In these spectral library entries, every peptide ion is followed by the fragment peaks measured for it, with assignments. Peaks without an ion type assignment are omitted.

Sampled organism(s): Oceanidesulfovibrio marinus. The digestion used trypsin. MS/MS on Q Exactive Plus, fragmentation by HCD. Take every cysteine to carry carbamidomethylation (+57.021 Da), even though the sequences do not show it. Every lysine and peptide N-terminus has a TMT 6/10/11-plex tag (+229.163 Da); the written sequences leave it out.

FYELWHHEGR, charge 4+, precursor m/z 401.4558
102.06, 0.31 E immonium;
110.07, 0.46 H immonium;
120.08, 0.06 F immonium;
136.08, 1.00 Y immonium;
159.09, 0.33 W immonium;
175.12, 0.06 y1+;
230.17, 0.35 cleaved tag;
232.14, 0.24 y2+;
249.62, 0.14 y4++;
267.11, 0.04 int(HE);
272.17, 0.04 int(LW-CO);
275.12, 0.05 int(HH);
296.15, 0.04 int(WH-CO);
300.17, 0.02 int(LW);
318.15, 0.58 y5++;
324.14, 0.19 int(WH);
343.17, 0.02 y3-H2O+;
349.24, 0.22 a1+;
361.18, 0.19 y3+;
377.24, 0.81 b1+;
411.19, 0.20 y6++;
437.23, 0.04 int(LWH);
467.73, 0.10 y7++;
481.21, 0.03 y4-NH3+;
498.24, 0.59 y4+;
512.31, 0.11 a2+;
523.25, 0.11 y8-H2O++;
532.25, 0.03 y8++;
540.30, 0.43 b2+;
635.30, 0.21 y5+;
641.35, 0.06 a3+;
669.34, 0.25 b3+;
821.38, 0.03 y6+
ID confidence: 99%

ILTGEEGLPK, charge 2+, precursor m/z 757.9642
230.17, 0.50 cleaved tag;
315.26, 0.23 a1+;
343.25, 0.46 b1+;
376.27, 0.10 y1+;
428.34, 0.03 a2+;
456.34, 0.29 b2+;
473.33, 1.00 y2+;
557.38, 0.16 b3+;
586.41, 0.05 y3+;
614.41, 0.04 b4+;
643.43, 0.18 y4+;
715.45, 0.02 a5+;
743.45, 0.12 b5+;
748.95, 0.14 p-H2O++;
772.48, 0.08 y5+;
872.49, 0.11 b6+;
901.52, 0.03 y6+;
929.51, 0.18 b7+;
958.54, 0.14 y7+;
1014.60, 0.07 a8+;
1042.60, 0.28 b8+;
1059.59, 0.17 y8+;
1172.67, 0.20 y9+
ID confidence: 99%

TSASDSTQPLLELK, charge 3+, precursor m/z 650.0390
101.07, 0.14 Q immonium;
230.17, 0.23 cleaved tag;
324.23, 0.12 int(PLL);
376.27, 0.95 y1+;
453.27, 0.09 int(PLLE);
471.31, 0.21 y6++;
489.36, 1.00 y2+;
576.32, 0.12 b4+;
618.40, 0.62 y3+;
691.34, 0.33 b5+;
731.49, 0.44 y4+;
760.37, 0.12 b6-H2O+;
778.38, 0.19 b6+;
861.42, 0.12 b7-H2O+;
879.42, 0.13 b7+;
941.62, 0.43 y6+;
979.49, 0.08 a8+;
989.47, 0.11 b8-H2O+;
1007.48, 0.44 b8+
ID confidence: 99%